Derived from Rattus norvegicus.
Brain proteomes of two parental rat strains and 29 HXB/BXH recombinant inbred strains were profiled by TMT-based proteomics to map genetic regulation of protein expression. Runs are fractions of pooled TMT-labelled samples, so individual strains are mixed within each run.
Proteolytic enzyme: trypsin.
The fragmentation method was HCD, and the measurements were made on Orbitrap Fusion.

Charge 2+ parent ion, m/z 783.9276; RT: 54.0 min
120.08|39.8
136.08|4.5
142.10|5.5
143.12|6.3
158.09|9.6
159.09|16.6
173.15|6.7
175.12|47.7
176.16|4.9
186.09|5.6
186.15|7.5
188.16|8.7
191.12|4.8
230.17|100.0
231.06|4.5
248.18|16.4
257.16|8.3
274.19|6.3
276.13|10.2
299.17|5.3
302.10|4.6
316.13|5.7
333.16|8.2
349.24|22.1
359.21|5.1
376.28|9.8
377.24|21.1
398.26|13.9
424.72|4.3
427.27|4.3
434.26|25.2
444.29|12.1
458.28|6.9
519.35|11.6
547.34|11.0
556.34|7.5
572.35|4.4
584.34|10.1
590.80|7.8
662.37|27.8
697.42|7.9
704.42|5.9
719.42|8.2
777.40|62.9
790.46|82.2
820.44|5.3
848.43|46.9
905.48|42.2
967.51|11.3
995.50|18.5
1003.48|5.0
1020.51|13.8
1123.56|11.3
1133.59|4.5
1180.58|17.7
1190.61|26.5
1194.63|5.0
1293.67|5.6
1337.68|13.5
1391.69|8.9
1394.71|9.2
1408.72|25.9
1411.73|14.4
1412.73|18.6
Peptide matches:
  [TMT6plex]-FGIDDAFQGLVR, 99%
Formula: C69[13C]4H112N17[15N]O20 | Calculated monoisotopic mass: 1565.8405 Da | Matched intensity: 74% | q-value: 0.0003 | Protein: GTP-binding protein Rit2 (Rit2, Q5BJQ5) | Location: 168-179 | Measured neutral mass: 1565.841 Da | Order taken from the database: none
Matched peaks: 175.12 is y1, 274.19 is y2, 444.29 is y4, 572.35 is y5, 719.42 is y6, 790.46 is y7, 905.48 is y8, 1020.51 is y9, 1133.59 is y10, 1190.61 is y11, 377.24 is b1, 434.26 is b2, 547.34 is b3, 662.37 is b4, 777.40 is b5, 848.43 is b6, 995.50 is b7, 1123.56 is b8, 1180.58 is b9, 1293.67 is b10, 158.09 is y1-NH3, 257.16 is y2-NH3, 427.27 is y4-NH3, 1003.48 is y9-NH3, 349.24 is a1, 519.35 is a3, 820.44 is a6, 967.51 is a7, 186.09 is internal QG, 231.06 is internal DD, 276.13 is internal FQ, 299.17 is internal QGL, 302.10 is internal DDA, 333.16 is internal FQG, 120.08 is immonium F, 230.17 is tag ion